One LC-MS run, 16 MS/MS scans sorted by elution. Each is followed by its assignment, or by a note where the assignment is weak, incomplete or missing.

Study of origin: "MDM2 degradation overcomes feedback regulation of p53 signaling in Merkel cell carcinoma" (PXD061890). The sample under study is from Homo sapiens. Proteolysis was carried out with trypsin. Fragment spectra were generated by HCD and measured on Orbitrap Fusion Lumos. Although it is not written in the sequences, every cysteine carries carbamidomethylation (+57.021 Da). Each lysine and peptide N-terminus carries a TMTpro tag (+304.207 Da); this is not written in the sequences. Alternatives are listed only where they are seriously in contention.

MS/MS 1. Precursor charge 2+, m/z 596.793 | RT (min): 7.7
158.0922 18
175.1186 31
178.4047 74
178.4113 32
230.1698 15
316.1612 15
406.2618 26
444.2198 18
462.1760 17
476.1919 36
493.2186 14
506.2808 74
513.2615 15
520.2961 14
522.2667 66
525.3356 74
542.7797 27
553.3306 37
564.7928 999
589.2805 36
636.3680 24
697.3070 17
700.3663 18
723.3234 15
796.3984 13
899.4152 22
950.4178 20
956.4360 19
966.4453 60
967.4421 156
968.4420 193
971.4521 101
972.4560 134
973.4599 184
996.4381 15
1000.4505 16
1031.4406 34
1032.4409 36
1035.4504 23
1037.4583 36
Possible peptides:
#1 TFM[Oxidation]CTGR (prob. 60%)
#2 anything else (prob. 40%)
Peak annotations:
158.0922 18 y1-NH3
175.1186 31 y1
178.4047 74 ?
178.4113 32 ?
230.1698 15 ?
316.1612 15 y3-NH3
406.2618 26 b1
444.2198 18 ?
462.1760 17 ?
476.1919 36 y4-NH3
493.2186 14 y4
506.2808 74 ?
513.2615 15 ?
520.2961 14 ?
522.2667 66 ?
525.3356 74 a2
542.7797 27 ?
553.3306 37 b2
564.7928 999 parent-CH4SO++
589.2805 36 ?
636.3680 24 b3-CH4SO
697.3070 17 ?
700.3663 18 b3
723.3234 15 y6-CH4SO
796.3984 13 b4-CH4SO
899.4152 22 ?
950.4178 20 ?
956.4360 19 ?
966.4453 60 ?
967.4421 156 ?
968.4420 193 ?
971.4521 101 ?
972.4560 134 ?
973.4599 184 ?
996.4381 15 ?
1000.4505 16 b6-H2O
1031.4406 34 ?
1032.4409 36 ?
1035.4504 23 ?
1037.4583 36 ?

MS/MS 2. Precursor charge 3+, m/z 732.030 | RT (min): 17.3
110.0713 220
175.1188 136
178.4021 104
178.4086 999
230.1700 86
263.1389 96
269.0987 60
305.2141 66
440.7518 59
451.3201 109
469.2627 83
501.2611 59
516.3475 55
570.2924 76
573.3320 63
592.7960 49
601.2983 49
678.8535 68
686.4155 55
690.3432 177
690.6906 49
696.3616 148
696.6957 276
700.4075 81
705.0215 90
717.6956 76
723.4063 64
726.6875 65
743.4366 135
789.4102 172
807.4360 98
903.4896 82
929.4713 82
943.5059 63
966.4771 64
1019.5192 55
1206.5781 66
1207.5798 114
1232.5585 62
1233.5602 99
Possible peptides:
#1 M[Oxidation]GAGLGHGMDRVGSEIER isolated at M+2 (prob. 70%)
#2 anything else (prob. 30%)
Peak annotations:
110.0713 220 Imm-H
175.1188 136 y1
178.4021 104 ?
178.4086 999 ?
230.1700 86 ?
263.1389 96 ?
269.0987 60 ?
305.2141 66 cleaved tag
440.7518 59 ?
451.3201 109 ?
469.2627 83 ?
501.2611 59 b8++
516.3475 55 ?
570.2924 76 ?
573.3320 63 b4-CH4SO
592.7960 49 ?
601.2983 49 ?
678.8535 68 ?
686.4155 55 b5-CH4SO
690.3432 177 y6
690.6906 49 ?
696.3616 148 ?
696.6957 276 ?
700.4075 81 ?
705.0215 90 ?
717.6956 76 ?
723.4063 64 ?
726.6875 65 ?
743.4366 135 b6-CH4SO
789.4102 172 y7
807.4360 98 b6
903.4896 82 ?
929.4713 82 ?
943.5059 63 ?
966.4771 64 ?
1019.5192 55 ?
1206.5781 66 ?
1207.5798 114 ?
1232.5585 62 ?
1233.5602 99 ?

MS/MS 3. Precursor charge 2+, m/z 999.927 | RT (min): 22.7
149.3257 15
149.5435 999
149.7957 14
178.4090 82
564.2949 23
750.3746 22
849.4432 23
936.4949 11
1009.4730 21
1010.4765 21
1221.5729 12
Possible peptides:
#1 SGDWVCPNPSCGNMN (prob. 90%)
Explained intensity: 9% | Cleavages seen: 4 of 14 | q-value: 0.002 | Specificity: one end was not made by the enzyme
Peak annotations:
149.3257 15 ?
149.5435 999 ?
149.7957 14 ?
178.4090 82 ?
564.2949 23 b3
750.3746 22 b4
849.4432 23 b5
936.4949 11 ?
1009.4730 21 b6
1010.4765 21 b6 isotope
1221.5729 12 ?

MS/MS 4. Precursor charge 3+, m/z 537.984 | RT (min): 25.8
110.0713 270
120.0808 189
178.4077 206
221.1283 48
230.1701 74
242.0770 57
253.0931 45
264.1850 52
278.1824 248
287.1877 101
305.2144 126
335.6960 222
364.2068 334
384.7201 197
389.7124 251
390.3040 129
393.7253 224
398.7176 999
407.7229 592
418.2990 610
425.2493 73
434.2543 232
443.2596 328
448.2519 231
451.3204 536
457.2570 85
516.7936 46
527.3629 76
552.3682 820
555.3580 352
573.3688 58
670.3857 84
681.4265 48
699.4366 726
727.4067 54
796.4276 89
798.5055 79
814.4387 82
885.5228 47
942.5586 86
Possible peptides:
#1 IHN[Deamidated]GSVFTK (prob. 99%)
Explained intensity: 78% | Cleavages seen: 8 of 8 | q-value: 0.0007
Peak annotations:
110.0713 270 Imm-H
120.0808 189 Imm-F
178.4077 206 ?
221.1283 48 ?
230.1701 74 ?
242.0770 57 ?
253.0931 45 HN[Deamidated] internal
264.1850 52 ?
278.1824 248 b2++
287.1877 101 ?
305.2144 126 cleaved tag
335.6960 222 b3++
364.2068 334 b4++
384.7201 197 ?
389.7124 251 ?
390.3040 129 a1
393.7253 224 ?
398.7176 999 b5-H2O++
407.7229 592 b5++
418.2990 610 b1
425.2493 73 ?
434.2543 232 ?
443.2596 328 ?
448.2519 231 b6-H2O++
451.3204 536 y1
457.2570 85 b6++
516.7936 46 ?
527.3629 76 a2
552.3682 820 y2
555.3580 352 b2
573.3688 58 ?
670.3857 84 b3
681.4265 48 y3-H2O
699.4366 726 y3
727.4067 54 b4
796.4276 89 b5-H2O
798.5055 79 y4
814.4387 82 b5
885.5228 47 ?
942.5586 86 y6

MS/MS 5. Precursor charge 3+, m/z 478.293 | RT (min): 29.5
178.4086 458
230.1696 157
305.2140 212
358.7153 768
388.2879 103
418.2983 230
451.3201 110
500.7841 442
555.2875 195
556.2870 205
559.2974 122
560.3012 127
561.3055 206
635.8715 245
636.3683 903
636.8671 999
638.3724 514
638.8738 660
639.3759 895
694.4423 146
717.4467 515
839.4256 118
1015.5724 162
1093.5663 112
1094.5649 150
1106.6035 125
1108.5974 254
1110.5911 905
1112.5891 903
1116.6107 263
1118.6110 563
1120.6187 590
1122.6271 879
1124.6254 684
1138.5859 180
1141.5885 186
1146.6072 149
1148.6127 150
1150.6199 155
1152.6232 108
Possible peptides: unidentified

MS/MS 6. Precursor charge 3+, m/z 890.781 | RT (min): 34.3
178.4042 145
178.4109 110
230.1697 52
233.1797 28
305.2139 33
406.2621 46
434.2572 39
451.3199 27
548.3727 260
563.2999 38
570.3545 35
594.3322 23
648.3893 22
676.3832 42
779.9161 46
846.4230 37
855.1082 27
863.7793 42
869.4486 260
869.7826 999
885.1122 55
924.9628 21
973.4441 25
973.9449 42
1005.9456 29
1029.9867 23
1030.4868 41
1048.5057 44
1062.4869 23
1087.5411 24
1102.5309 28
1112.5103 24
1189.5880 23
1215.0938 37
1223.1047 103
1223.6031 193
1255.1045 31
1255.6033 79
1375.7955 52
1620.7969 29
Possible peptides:
#1 EELM[Oxidation]SSDLEETAGSTSIPK with a sodium ion in place of a proton (+21.982 Da); the site is not settled (prob. 40%)
#2 anything else (prob. 60%)
Peak annotations:
178.4042 145 ?
178.4109 110 ?
230.1697 52 ?
233.1797 28 ?
305.2139 33 cleaved tag
406.2621 46 a1
434.2572 39 b1
451.3199 27 y1
548.3727 260 y2
563.2999 38 b2
570.3545 35 ?
594.3322 23 ?
648.3893 22 a3
676.3832 42 b3
779.9161 46 y12++
846.4230 37 ?
855.1082 27 ?
863.7793 42 ?
869.4486 260 parent-CH4SO+++
869.7826 999 ?
885.1122 55 parent-NH3+++
924.9628 21 ?
973.4441 25 ?
973.9449 42 ?
1005.9456 29 ?
1029.9867 23 ?
1030.4868 41 ?
1048.5057 44 b7-CH4SO
1062.4869 23 ?
1087.5411 24 ?
1102.5309 28 ?
1112.5103 24 b7
1189.5880 23 ?
1215.0938 37 ?
1223.1047 103 ?
1223.6031 193 ?
1255.1045 31 ?
1255.6033 79 ?
1375.7955 52 ?
1620.7969 29 ?

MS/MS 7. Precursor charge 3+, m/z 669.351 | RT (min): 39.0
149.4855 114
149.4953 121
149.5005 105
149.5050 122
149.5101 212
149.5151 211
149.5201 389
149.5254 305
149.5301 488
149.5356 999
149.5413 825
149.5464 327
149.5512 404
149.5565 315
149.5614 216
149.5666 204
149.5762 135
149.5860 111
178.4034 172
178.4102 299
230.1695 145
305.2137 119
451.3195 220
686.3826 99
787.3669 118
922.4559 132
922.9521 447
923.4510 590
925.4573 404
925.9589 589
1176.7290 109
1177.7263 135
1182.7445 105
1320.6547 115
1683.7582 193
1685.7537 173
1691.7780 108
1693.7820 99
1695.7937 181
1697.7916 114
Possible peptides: none found

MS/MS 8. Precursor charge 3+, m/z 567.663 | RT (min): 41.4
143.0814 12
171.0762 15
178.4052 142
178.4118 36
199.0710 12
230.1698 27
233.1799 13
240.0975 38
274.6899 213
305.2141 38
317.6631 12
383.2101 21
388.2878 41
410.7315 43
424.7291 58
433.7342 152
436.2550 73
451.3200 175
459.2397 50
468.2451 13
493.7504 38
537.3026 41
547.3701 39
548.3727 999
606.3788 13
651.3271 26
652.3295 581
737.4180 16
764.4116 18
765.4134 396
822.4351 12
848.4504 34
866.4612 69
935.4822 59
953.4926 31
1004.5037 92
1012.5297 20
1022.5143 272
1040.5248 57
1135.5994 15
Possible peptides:
#1 MTDLTSSIPK (prob. 99%)
Explained intensity: 77% | Cleavages seen: 9 of 9 | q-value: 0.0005
Peak annotations:
143.0814 12 ?
171.0762 15 ?
178.4052 142 ?
178.4118 36 ?
199.0710 12 ?
230.1698 27 ?
233.1799 13 ?
240.0975 38 ?
274.6899 213 y2++
305.2141 38 cleaved tag
317.6631 12 ?
383.2101 21 ?
388.2878 41 ?
410.7315 43 ?
424.7291 58 ?
433.7342 152 ?
436.2550 73 b1
451.3200 175 y1
459.2397 50 ?
468.2451 13 ?
493.7504 38 ?
537.3026 41 b2
547.3701 39 ?
548.3727 999 y2
606.3788 13 ?
651.3271 26 ?
652.3295 581 b3
737.4180 16 a4
764.4116 18 ?
765.4134 396 b4
822.4351 12 ?
848.4504 34 b5-H2O
866.4612 69 b5
935.4822 59 b6-H2O
953.4926 31 b6
1004.5037 92 ?
1012.5297 20 a7
1022.5143 272 b7-H2O
1040.5248 57 b7
1135.5994 15 b8-H2O

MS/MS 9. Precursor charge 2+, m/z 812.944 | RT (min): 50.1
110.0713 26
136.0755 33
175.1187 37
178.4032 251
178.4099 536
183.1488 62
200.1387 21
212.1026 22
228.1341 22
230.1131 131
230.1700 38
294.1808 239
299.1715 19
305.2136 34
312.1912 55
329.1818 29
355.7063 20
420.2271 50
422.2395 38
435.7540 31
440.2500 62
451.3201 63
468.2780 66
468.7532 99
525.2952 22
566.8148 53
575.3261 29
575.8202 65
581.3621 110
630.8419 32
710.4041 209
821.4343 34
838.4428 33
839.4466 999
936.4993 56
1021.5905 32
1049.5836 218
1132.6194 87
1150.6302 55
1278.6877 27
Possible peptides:
#1 YLEEPLTQVAAS (prob. 99%)
Explained intensity: 63% | Cleavages seen: 8 of 11 | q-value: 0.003 | Specificity: one end was not made by the enzyme
Peak annotations:
110.0713 26 ?
136.0755 33 Imm-Y
175.1187 37 ?
178.4032 251 ?
178.4099 536 ?
183.1488 62 ?
200.1387 21 QV-CO internal
212.1026 22 ?
228.1341 22 QV internal
230.1131 131 y3-H2O
230.1700 38 ?
294.1808 239 PLT-H2O internal
299.1715 19 QVA internal
305.2136 34 cleaved tag
312.1912 55 PLT internal
329.1818 29 y4-H2O
355.7063 20 ?
420.2271 50 ?
422.2395 38 ?
435.7540 31 ?
440.2500 62 PLTQ internal
451.3201 63 ?
468.2780 66 b1
468.7532 99 ?
525.2952 22 ?
566.8148 53 ?
575.3261 29 ?
575.8202 65 ?
581.3621 110 b2
630.8419 32 ?
710.4041 209 b3
821.4343 34 b4-H2O
838.4428 33 ?
839.4466 999 b4
936.4993 56 b5
1021.5905 32 a6
1049.5836 218 b6
1132.6194 87 b7-H2O
1150.6302 55 b7
1278.6877 27 b8

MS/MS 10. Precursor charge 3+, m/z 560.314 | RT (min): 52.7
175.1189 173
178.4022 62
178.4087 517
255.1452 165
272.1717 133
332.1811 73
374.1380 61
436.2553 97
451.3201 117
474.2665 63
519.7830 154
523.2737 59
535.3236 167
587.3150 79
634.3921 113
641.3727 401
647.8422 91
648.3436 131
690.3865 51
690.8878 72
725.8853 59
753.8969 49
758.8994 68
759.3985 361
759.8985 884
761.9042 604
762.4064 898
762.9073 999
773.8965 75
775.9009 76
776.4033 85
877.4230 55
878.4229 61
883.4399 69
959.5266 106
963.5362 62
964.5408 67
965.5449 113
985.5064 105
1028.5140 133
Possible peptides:
#1 MVVPGLDGAQIPR with a sodium ion in place of a proton (+21.982 Da) (unlocalised) (prob. 90%)
Peak annotations:
175.1189 173 y1
178.4022 62 ?
178.4087 517 ?
255.1452 165 y2-NH3
272.1717 133 y2
332.1811 73 ?
374.1380 61 ?
436.2553 97 b1
451.3201 117 ?
474.2665 63 ?
519.7830 154 ?
523.2737 59 y10++
535.3236 167 b2
587.3150 79 ?
634.3921 113 b3
641.3727 401 y6
647.8422 91 ?
648.3436 131 ?
690.3865 51 ?
690.8878 72 ?
725.8853 59 ?
753.8969 49 ?
758.8994 68 ?
759.3985 361 ?
759.8985 884 ?
761.9042 604 ?
762.4064 898 ?
762.9073 999 ?
773.8965 75 ?
775.9009 76 ?
776.4033 85 ?
877.4230 55 ?
878.4229 61 ?
883.4399 69 ?
959.5266 106 ?
963.5362 62 ?
964.5408 67 ?
965.5449 113 ?
985.5064 105 ?
1028.5140 133 y10-NH3

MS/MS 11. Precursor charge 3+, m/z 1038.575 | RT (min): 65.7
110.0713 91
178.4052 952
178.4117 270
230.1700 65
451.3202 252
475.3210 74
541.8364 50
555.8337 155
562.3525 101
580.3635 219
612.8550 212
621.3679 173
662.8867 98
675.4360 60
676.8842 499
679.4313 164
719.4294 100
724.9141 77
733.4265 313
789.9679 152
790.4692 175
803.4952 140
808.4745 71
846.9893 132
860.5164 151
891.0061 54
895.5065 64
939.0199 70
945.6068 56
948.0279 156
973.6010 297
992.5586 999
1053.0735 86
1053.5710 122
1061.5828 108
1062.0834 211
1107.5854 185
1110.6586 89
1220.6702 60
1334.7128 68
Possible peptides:
#1 GISLQGLHNQLLNSNLDPSEVEK (prob. 99%)
Explained intensity: 74% | Cleavages seen: 21 of 22 | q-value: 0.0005 | Specificity: one end was not made by the enzyme
Peak annotations:
110.0713 91 Imm-H
178.4052 952 ?
178.4117 270 ?
230.1700 65 ?
451.3202 252 y1
475.3210 74 b2
541.8364 50 ?
555.8337 155 b8++
562.3525 101 b3
580.3635 219 y2
612.8550 212 b9++
621.3679 173 ?
662.8867 98 ?
675.4360 60 b4
676.8842 499 b10++
679.4313 164 y3
719.4294 100 ?
724.9141 77 b11-NH3++
733.4265 313 b11++
789.9679 152 b12++
790.4692 175 y4-H2O
803.4952 140 b5
808.4745 71 y4
846.9893 132 b13++
860.5164 151 b6
891.0061 54 ?
895.5065 64 y5
939.0199 70 b15-NH3++
945.6068 56 a7
948.0279 156 ?
973.6010 297 b7
992.5586 999 y6
1053.0735 86 b17-NH3++
1053.5710 122 b17-NH3++ isotope
1061.5828 108 b17++
1062.0834 211 b17++ isotope
1107.5854 185 y7
1110.6586 89 b8
1220.6702 60 y8
1334.7128 68 y9

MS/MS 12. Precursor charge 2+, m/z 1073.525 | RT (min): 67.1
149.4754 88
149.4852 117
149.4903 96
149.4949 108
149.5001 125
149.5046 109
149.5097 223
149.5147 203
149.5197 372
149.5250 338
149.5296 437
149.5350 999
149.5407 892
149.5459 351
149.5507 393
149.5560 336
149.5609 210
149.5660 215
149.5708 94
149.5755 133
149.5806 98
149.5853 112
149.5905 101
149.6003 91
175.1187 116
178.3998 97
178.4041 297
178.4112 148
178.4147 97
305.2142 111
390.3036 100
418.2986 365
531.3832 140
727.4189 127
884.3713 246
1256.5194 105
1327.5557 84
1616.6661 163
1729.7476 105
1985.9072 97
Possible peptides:
#1 LLGTMAGGAADCSFWER (prob. 80%)
#2 anything else (prob. 20%)
Peak annotations:
149.4754 88 ?
149.4852 117 ?
149.4903 96 ?
149.4949 108 ?
149.5001 125 ?
149.5046 109 ?
149.5097 223 ?
149.5147 203 ?
149.5197 372 ?
149.5250 338 ?
149.5296 437 ?
149.5350 999 ?
149.5407 892 ?
149.5459 351 ?
149.5507 393 ?
149.5560 336 ?
149.5609 210 ?
149.5660 215 ?
149.5708 94 ?
149.5755 133 ?
149.5806 98 ?
149.5853 112 ?
149.5905 101 ?
149.6003 91 ?
175.1187 116 y1
178.3998 97 ?
178.4041 297 ?
178.4112 148 ?
178.4147 97 ?
305.2142 111 cleaved tag
390.3036 100 a1
418.2986 365 b1
531.3832 140 b2
727.4189 127 ?
884.3713 246 y6
1256.5194 105 ?
1327.5557 84 ?
1616.6661 163 ?
1729.7476 105 ?
1985.9072 97 ?

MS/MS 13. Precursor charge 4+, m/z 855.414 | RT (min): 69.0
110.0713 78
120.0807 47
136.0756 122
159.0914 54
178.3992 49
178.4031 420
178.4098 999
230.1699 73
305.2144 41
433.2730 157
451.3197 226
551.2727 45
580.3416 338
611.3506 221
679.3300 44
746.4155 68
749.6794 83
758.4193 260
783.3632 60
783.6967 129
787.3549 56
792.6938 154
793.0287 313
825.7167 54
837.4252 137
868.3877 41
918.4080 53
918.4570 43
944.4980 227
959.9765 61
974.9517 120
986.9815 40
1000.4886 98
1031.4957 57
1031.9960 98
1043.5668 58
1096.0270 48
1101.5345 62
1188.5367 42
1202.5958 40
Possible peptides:
#1 QFPCYTQQILTEHCNEVWFCK and a sodium ion in place of a proton (+21.982 Da), position not fixed by the fragments (prob. 90%)
Peak annotations:
110.0713 78 Imm-H
120.0807 47 Imm-F
136.0756 122 Imm-Y
159.0914 54 Imm-W
178.3992 49 ?
178.4031 420 ?
178.4098 999 ?
230.1699 73 ?
305.2144 41 cleaved tag
433.2730 157 b1
451.3197 226 y1
551.2727 45 ?
580.3416 338 b2
611.3506 221 y2
679.3300 44 ?
746.4155 68 ?
749.6794 83 ?
758.4193 260 y3
783.3632 60 y9-H2O++
783.6967 129 ?
787.3549 56 ?
792.6938 154 ?
793.0287 313 ?
825.7167 54 ?
837.4252 137 b4
868.3877 41 ?
918.4080 53 y11++
918.4570 43 ?
944.4980 227 y4
959.9765 61 ?
974.9517 120 y12++
986.9815 40 b13++
1000.4886 98 b5
1031.4957 57 y13++
1031.9960 98 y13++ isotope
1043.5668 58 y5
1096.0270 48 ?
1101.5345 62 b6
1188.5367 42 b16++
1202.5958 40 ?

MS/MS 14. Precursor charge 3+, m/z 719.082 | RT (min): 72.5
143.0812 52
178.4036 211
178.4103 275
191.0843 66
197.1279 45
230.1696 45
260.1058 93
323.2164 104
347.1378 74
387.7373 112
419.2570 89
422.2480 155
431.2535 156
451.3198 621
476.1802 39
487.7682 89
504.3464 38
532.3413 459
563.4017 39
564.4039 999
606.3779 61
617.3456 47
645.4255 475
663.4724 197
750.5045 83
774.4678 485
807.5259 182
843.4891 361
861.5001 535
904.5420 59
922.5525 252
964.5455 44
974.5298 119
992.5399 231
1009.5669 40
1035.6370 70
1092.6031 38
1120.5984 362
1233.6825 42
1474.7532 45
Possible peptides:
#1 NLIESMQIN[Deamidated]GSVLK (prob. 99%)
Explained intensity: 80% | Cleavages seen: 13 of 13 | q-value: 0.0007
Peak annotations:
143.0812 52 ?
178.4036 211 ?
178.4103 275 ?
191.0843 66 ?
197.1279 45 ?
230.1696 45 ?
260.1058 93 MQ internal
323.2164 104 ?
347.1378 74 SMQ internal
387.7373 112 ?
419.2570 89 b1
422.2480 155 ?
431.2535 156 ?
451.3198 621 y1
476.1802 39 ESMQ internal
487.7682 89 ?
504.3464 38 a2
532.3413 459 b2
563.4017 39 ?
564.4039 999 y2
606.3779 61 ?
617.3456 47 ?
645.4255 475 b3
663.4724 197 y3
750.5045 83 y4
774.4678 485 b4
807.5259 182 y5
843.4891 361 b5-H2O
861.5001 535 b5
904.5420 59 y6-H2O
922.5525 252 y6
964.5455 44 a6
974.5298 119 b6-H2O
992.5399 231 b6
1009.5669 40 ?
1035.6370 70 y7
1092.6031 38 a7
1120.5984 362 b7
1233.6825 42 b8
1474.7532 45 b11-H2O

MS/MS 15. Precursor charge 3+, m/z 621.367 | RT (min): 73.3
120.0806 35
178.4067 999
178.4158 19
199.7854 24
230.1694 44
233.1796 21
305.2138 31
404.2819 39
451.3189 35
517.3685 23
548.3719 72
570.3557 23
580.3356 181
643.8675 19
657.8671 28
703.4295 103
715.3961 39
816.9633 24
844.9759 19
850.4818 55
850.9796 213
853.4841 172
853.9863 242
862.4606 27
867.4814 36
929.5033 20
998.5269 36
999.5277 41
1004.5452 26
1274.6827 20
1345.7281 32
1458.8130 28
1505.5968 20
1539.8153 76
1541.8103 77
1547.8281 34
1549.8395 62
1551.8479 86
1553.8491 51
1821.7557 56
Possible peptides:
#1 VLADLAIYEPK plus a sodium ion in place of a proton (+21.982 Da), site not determined (prob. 90%)
Peak annotations:
120.0806 35 ?
178.4067 999 ?
178.4158 19 ?
199.7854 24 ?
230.1694 44 ?
233.1796 21 ?
305.2138 31 cleaved tag
404.2819 39 b1
451.3189 35 y1
517.3685 23 b2
548.3719 72 y2
570.3557 23 ?
580.3356 181 y7++
643.8675 19 ?
657.8671 28 ?
703.4295 103 b4
715.3961 39 ?
816.9633 24 ?
844.9759 19 ?
850.4818 55 ?
850.9796 213 ?
853.4841 172 ?
853.9863 242 ?
862.4606 27 y4
867.4814 36 ?
929.5033 20 ?
998.5269 36 ?
999.5277 41 ?
1004.5452 26 ?
1274.6827 20 y8
1345.7281 32 y9
1458.8130 28 y10
1505.5968 20 ?
1539.8153 76 ?
1541.8103 77 ?
1547.8281 34 ?
1549.8395 62 ?
1551.8479 86 ?
1553.8491 51 ?
1821.7557 56 ?

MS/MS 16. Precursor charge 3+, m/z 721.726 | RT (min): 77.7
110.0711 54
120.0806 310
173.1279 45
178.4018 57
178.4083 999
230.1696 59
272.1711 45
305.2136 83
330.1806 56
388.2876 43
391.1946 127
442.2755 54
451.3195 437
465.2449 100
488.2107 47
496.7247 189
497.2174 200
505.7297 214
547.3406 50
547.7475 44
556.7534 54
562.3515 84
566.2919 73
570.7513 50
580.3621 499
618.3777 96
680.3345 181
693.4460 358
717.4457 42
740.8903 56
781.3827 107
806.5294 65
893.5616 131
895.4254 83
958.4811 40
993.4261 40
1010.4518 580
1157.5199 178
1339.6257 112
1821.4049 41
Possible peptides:
#1 CTNTNDFLSLLEK (prob. 99%)
Explained intensity: 56% | Cleavages seen: 12 of 12 | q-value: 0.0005 | Specificity: one end was not made by the enzyme
Peak annotations:
110.0711 54 ?
120.0806 310 Imm-F
173.1279 45 ?
178.4018 57 ?
178.4083 999 ?
230.1696 59 ?
272.1711 45 ?
305.2136 83 cleaved tag
330.1806 56 ?
388.2876 43 ?
391.1946 127 ?
442.2755 54 ?
451.3195 437 y1
465.2449 100 b1
488.2107 47 ?
496.7247 189 ?
497.2174 200 ?
505.7297 214 ?
547.3406 50 ?
547.7475 44 ?
556.7534 54 ?
562.3515 84 y2-H2O
566.2919 73 b2
570.7513 50 ?
580.3621 499 y2
618.3777 96 ?
680.3345 181 b3
693.4460 358 y3
717.4457 42 ?
740.8903 56 ?
781.3827 107 b4
806.5294 65 y4
893.5616 131 y5
895.4254 83 b5
958.4811 40 ?
993.4261 40 b6-NH3
1010.4518 580 b6
1157.5199 178 b7
1339.6257 112 b9-H2O
1821.4049 41 ?